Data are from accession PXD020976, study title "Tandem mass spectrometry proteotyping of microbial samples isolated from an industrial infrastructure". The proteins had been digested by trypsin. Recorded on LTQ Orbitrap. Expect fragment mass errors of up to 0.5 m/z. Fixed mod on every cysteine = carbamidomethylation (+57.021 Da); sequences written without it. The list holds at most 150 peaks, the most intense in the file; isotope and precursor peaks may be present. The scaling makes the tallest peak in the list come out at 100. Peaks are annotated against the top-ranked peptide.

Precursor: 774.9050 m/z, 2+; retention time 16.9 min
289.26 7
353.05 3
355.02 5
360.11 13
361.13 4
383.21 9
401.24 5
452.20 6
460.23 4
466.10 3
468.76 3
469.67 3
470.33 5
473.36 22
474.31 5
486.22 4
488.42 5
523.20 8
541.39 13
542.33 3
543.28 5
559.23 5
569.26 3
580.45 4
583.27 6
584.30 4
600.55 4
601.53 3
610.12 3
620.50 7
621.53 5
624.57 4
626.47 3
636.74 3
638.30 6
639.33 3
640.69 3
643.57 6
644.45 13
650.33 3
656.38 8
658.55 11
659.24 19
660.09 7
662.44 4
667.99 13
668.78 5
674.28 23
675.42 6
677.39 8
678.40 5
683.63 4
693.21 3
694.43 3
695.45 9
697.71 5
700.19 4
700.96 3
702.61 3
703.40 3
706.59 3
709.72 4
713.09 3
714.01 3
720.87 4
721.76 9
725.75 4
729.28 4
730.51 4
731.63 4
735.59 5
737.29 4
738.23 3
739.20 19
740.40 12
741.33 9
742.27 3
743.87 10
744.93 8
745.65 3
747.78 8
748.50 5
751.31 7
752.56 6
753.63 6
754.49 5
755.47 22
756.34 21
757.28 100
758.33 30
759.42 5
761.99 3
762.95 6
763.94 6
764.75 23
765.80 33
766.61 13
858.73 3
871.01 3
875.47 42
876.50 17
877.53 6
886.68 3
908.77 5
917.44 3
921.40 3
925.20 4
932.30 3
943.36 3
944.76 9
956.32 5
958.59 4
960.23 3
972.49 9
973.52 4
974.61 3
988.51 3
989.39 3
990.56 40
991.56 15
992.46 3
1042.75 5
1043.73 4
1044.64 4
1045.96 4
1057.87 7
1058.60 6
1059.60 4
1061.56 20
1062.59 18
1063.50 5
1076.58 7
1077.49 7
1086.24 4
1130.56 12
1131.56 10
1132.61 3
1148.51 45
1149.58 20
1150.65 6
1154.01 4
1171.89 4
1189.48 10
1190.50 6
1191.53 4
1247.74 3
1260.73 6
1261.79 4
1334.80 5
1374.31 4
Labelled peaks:
289.26	y2 +NR
360.11	y3 +A
473.36	y4 +L
677.39	y6 +GF
875.47	y8 +TP
990.56	y9 +D
1061.56	y10 +A
1148.51	y11 +S
667.99	y13++ +SV
401.24	b4
559.23	b6 +SA
674.28	b7 +D
1076.58	b11
1189.48	b12 +L
1260.73	b13 +A
972.49	y9-H2O
1130.56	y11-H2O
383.21	b4-H2O
470.33	b5-H2O
541.39	b6-H2O
656.38	b7-H2O
757.28	b8-H2O
1058.60	b11-H2O
460.23	a5
765.80	parent-H2O++
361.13	y3 iso1
474.31	y4 iso1
542.33	b6-H2O iso1
675.42	b7 iso1
758.33	b8-H2O iso1
876.50	y8 iso1
991.56	y9 iso1
1059.60	b11-H2O iso1
1131.56	y11-H2O iso1
1149.58	y11 iso1
1190.50	b12 iso1
1261.79	b13 iso1
Proposed peptides:
#1 ITSVSADTPGFLANR - confident, 99%
Precursor mass error: +0.7 ppm; Protein: NAD(P)-binding domain protein (LEL_07586, A0A162KIY7); Residues: 213-227; Neutral mass: 1547.795 Da; Stretches of unproven order: I1-T2, S3-V4, T8-P9, G10-F11, N14-R15